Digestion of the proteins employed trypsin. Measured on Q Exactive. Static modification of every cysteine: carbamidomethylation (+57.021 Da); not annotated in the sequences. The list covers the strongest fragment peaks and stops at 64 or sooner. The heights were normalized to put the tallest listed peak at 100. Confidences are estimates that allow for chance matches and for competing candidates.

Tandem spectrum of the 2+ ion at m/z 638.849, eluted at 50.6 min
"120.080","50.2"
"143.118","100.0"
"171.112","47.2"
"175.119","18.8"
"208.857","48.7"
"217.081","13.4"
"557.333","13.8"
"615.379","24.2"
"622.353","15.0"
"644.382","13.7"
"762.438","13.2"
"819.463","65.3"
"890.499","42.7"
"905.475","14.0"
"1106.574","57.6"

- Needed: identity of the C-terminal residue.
  The residue is arginine (R).

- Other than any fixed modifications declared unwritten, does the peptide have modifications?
  None.

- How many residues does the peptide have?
  Residue count: 12.

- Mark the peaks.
  175.119,y1 +R
615.379,y5
762.438,y6 +F
819.463,y7 +G
890.499,y8 +A
1106.574,y10 +TD
171.112,b2 +AV
143.118,a2
217.081,TD internal
120.080,imm. F

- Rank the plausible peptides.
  {"AVTDAGFLDLVR": "near certain, 99%"}

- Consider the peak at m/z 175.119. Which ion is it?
  m/z 175.119 is assigned as y1, that is, the last residue (R), charge 1+.

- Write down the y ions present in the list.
  y1, y5, y6, y7, y8 and y10.